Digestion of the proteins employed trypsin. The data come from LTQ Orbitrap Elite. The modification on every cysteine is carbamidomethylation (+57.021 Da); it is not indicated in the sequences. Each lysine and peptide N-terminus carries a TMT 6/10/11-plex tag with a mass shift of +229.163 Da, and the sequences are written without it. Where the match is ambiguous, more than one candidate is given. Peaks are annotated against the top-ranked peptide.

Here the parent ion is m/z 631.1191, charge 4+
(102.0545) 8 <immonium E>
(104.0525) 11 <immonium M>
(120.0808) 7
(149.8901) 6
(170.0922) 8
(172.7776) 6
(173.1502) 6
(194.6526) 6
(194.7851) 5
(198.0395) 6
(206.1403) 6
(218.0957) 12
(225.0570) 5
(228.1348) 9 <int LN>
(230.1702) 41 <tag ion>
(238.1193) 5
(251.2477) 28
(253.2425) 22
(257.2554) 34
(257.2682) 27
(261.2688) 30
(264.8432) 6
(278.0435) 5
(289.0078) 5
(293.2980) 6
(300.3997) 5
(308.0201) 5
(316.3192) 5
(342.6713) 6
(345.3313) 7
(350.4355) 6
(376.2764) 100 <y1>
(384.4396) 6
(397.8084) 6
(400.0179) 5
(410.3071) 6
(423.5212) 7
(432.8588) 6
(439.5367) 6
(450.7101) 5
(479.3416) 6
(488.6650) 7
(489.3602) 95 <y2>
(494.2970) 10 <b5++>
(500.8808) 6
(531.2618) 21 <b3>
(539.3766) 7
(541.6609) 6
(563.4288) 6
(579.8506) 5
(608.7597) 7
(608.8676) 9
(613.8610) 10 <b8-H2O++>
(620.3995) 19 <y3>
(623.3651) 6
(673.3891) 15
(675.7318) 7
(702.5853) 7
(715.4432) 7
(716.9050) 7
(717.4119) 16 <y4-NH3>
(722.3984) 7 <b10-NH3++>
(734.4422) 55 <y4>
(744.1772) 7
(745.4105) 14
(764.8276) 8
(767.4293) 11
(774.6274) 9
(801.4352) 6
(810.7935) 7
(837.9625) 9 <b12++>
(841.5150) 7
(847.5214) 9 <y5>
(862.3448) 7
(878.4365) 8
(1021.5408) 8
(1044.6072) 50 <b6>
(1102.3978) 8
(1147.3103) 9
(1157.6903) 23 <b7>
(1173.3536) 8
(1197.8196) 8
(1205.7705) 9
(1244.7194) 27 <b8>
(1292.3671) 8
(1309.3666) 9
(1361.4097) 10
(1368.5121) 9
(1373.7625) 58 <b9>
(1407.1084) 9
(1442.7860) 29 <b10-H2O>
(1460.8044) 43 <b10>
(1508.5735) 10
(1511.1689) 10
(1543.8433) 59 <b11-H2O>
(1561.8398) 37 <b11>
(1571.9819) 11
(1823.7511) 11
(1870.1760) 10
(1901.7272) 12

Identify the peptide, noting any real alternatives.
EGDKVGLSESTLLNMLK (prob. 99%)